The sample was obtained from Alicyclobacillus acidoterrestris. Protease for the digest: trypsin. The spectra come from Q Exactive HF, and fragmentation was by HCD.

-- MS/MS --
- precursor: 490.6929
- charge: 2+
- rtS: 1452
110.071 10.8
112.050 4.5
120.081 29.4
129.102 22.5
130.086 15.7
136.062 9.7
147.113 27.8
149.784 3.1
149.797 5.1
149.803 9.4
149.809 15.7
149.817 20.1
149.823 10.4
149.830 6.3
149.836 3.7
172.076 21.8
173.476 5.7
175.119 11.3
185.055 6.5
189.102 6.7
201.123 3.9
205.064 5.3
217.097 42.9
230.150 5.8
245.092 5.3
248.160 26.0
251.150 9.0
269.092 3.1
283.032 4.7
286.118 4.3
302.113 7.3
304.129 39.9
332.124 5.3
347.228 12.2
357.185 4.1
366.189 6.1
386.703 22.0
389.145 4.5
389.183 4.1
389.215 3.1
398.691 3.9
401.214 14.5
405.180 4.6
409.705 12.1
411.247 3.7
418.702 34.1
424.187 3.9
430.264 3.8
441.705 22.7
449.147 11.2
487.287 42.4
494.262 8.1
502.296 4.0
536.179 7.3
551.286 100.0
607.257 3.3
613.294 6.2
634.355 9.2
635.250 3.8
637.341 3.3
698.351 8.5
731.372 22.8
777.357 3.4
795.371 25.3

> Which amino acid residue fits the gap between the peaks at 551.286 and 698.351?
The distance between the peaks is 147.065, which fits the residue mass of phenylalanine (F), 147.068.

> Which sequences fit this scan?
DS[Phospho]FGM[Oxidation]VTK - 99%

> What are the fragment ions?
551.286 is y5 | 487.287 is y5-CH4SO | 120.081 is F immonium | 147.113 is y1 | 248.160 is y2 | 441.705 is parent-H3PO4^2 | 129.102 is y1-H2O | 130.086 is y1-NH3 | 347.228 is y3 | 634.355 is y6-CH4SO | 698.351 is y6 | 494.262 is y4 | 536.179 is b5-H3PO4 | 185.055 is b2-H3PO4 | 230.150 is y2-H2O | 332.124 is b3-H3PO4 | 283.032 is b2 | 405.180 is internal GM[Oxidation]VT | 389.145 is b4-H3PO4 | 635.250 is b6-H3PO4 | 430.264 is y4-CH4SO

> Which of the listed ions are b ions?
b2.

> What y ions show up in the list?
y1, y2, y3, y4, y5 and y6.

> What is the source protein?
Glutamate dehydrogenase (K1I37_12950, T0C9F5), residues 272 to 279.

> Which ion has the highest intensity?
The identity of the m/z 551.286 peak is y5: the last 5 residues (GMVTK), charge 1+.